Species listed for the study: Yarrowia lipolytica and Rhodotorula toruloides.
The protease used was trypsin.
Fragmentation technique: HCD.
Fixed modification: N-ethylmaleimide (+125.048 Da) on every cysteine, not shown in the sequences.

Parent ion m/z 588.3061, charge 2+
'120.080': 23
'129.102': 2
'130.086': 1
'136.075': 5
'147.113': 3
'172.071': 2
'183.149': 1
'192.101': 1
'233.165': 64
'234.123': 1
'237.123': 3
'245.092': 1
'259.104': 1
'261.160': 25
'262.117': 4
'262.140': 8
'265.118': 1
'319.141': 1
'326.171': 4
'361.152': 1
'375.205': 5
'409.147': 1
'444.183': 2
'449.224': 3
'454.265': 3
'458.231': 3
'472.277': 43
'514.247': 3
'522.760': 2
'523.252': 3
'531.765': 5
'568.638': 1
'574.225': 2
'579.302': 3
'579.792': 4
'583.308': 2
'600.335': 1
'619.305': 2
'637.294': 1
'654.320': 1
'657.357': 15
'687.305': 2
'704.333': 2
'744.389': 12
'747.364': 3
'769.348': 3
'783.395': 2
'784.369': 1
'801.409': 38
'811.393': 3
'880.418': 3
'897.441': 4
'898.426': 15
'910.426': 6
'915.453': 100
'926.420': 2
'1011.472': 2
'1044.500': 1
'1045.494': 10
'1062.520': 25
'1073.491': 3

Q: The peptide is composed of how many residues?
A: The peptide has 11 residues.

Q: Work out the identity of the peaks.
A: 120.08 = immonium F | 129.10 = y1-18 | 130.09 = y1-17 | 147.11 = y1 | 172.07 = int. NG | 233.17 = a2 | 234.12 = int. FN-28 | 259.10 = int. NGS | 261.16 = b2 | 262.12 = int. FN | 262.14 = y2 | 319.14 = int. FNG | 326.17 = int. PID | 375.21 = b3 | 449.22 = y9-18^2 | 454.27 = y4-18 | 458.23 = y9^2 | 472.28 = y4 | 522.76 = y10-18^2 | 523.25 = y10-17^2 | 531.77 = y10^2 | 579.30 = parent-18^2 | 579.79 = parent-17^2 | 583.31 = y5-17 | 600.34 = y5 | 657.36 = y6 | 687.31 = b7-17 | 704.33 = b7 | 744.39 = y7 | 783.40 = y8-18 | 784.37 = b8-17 | 801.41 = y8 | 897.44 = b9-17 | 898.43 = y9-17 | 915.45 = y9 | 1045.49 = y10-17 | 1062.52 = y10

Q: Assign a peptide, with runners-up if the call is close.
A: IFNGSGQPIDK [secure, 99%]

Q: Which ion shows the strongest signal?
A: m/z 915.453 = y9; the last 9 residues (NGSGQPIDK), charge 1+.

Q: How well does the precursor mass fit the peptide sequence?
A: The theoretical m/z is 588.3064, which gives an error of -0.5 ppm.